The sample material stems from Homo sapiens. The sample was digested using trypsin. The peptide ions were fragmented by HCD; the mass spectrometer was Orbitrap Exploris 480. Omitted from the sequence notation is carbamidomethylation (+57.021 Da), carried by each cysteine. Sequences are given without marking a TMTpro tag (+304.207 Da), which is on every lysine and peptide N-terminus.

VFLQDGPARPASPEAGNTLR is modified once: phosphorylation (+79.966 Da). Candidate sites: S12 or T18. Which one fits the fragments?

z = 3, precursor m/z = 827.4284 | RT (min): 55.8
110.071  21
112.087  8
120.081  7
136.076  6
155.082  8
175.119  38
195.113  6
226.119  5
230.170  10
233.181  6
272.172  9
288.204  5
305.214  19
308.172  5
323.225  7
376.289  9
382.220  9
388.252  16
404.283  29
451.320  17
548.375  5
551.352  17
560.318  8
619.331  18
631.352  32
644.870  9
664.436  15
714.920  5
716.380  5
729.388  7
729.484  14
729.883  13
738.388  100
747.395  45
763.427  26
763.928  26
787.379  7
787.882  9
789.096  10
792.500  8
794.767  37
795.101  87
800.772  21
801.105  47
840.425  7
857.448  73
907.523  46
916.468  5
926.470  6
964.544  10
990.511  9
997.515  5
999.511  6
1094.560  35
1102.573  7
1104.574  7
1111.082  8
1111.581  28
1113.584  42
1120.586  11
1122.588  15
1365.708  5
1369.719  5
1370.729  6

S12 carries the modification: VFLQDGPARPAS[+79.9663]PEAGNTLR. S12, not T18, is consistent with y5 at 560.318, y6 at 631.352 and y8 at 857.448.

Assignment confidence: near certain
Peak assignments: 738.388 y15-H3PO4 2+; 795.101 parent-H3PO4 3+ isotope; 857.448 y8; 907.523 b5; 175.119 y1; 794.767 parent-H3PO4 3+; 1094.560 y11-H3PO4; 631.352 y6; 404.283 b1; 763.928 b12-H3PO4 2+ isotope; 763.427 b12-H3PO4 2+; 305.214 whole tag; 551.352 b2; 664.436 b3; 964.544 b6; 644.870 b9 2+; 376.289 a1; 787.882 y15 2+ isotope; 382.220 internal-GPAR; 155.082 internal-GP; 560.318 y5; 112.087 immonium R-NH3; 792.500 b4; 787.379 y15 2+; 840.425 y8-NH3; 120.081 immonium F; 926.470 y9-H3PO4; 997.515 y10-H3PO4; 226.119 internal-GPA; 288.204 y2